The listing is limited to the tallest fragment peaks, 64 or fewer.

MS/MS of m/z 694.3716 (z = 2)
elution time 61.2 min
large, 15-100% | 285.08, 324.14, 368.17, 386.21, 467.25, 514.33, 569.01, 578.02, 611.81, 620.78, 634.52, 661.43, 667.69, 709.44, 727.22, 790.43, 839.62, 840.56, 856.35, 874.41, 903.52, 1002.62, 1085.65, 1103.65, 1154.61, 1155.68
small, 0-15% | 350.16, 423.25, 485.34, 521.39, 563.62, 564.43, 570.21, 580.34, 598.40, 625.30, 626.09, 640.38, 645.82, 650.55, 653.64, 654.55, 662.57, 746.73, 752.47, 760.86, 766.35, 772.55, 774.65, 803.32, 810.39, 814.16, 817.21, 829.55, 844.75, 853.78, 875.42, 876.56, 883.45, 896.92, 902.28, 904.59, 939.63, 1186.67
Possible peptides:
* FHTVIEFPLER, 99%
Modified residues: none
Elemental formula: C66H98N16O17
Monoisotopic mass: 1386.7296 Da
Precursor error: -0.7 ppm
Matched intensity: 47%
Cleavages seen: 6 of 10
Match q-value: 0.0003
Protein match: Rho GTPase-activating protein 32 (Arhgap32, Q811P8)
Observed mass: 1386.729 Da
Fragment ions:
m/z 514.33: y4
m/z 661.43: y5
m/z 790.43: y6
m/z 903.52: y7
m/z 1002.62: y8
m/z 1103.65: y9
m/z 285.08: b2
m/z 386.21: b3
m/z 485.34: b4
m/z 598.40: b5
m/z 874.41: b7
m/z 772.55: y6-18
m/z 368.17: b3-18
m/z 467.25: b4-18
m/z 580.34: b5-18
m/z 709.44: b6-18
m/z 662.57: y5 isotope
m/z 875.42: b7 isotope
m/z 904.59: y7 isotope

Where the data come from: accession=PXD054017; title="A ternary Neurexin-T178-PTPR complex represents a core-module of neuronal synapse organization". The study covers Mus musculus and Rattus norvegicus. Digestion: trypsin. The data were collected using CID fragmentation. Low-resolution MS/MS; allow 0.5 m/z on fragment masses.